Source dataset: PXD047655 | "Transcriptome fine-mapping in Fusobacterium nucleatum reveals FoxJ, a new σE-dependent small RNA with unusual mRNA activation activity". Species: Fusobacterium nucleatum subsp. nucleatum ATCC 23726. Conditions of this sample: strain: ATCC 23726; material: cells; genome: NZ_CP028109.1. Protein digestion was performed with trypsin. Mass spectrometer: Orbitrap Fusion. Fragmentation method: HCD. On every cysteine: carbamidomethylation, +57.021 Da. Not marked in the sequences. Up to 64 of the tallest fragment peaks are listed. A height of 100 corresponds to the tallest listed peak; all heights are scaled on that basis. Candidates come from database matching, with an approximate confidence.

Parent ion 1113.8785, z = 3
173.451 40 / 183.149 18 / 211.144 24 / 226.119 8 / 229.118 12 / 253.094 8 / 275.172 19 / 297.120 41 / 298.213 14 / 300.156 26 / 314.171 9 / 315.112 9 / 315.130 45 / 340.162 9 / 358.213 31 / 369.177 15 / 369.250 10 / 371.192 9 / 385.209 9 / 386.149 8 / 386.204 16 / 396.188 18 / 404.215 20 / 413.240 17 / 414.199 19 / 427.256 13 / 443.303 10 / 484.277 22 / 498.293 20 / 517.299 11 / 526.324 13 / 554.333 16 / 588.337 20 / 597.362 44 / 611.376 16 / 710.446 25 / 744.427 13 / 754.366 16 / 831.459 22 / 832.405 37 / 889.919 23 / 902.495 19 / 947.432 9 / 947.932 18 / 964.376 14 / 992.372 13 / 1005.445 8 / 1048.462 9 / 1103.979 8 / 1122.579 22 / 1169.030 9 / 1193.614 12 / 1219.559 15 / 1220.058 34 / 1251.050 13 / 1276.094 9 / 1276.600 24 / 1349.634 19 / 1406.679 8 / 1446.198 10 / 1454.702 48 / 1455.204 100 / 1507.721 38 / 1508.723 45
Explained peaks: {"y15++": 832.405, "y16++ +D": 889.919, "y17++ +D": 947.432, "y19++ +SD": 1048.462, "y21++ +IQ": 1169.030, "y22++ +T": 1219.559, "y23++ +I": 1276.094, "y24++ +F": 1349.634, "y26++ +PL": 1454.702, "b9": 902.495, "y3-H2O": 427.256, "y4-H2O": 484.277, "y20-NH3++": 1103.979, "y26-NH3++": 1446.198, "b4-H2O": 315.130, "b5-H2O": 414.199, "internal PLF": 358.213, "internal STVP": 385.209, "y17++ M+1": 947.932, "y22++ M+1": 1220.058, "y23++ M+1": 1276.600, "y26++ M+1": 1455.204}
Match: SGSTVPLFITIQSDDDYGAATSMGFLYGNRR
How sure: 0.90
PTMs: none | Elemental formula: C146H223N39O49S | Monoisotopic mass: 3338.5878 Da | Error: +7.8 ppm | Explained intensity: 41% | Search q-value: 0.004 | From protein: Organic solvent tolerance protein OstA (HMPREF0397_0253, D5RAL8) | Residues: 209-239 | Residues the ladder does not order: S1-V5, P6-L7, I11-Q12, S13-D14, Y17-R31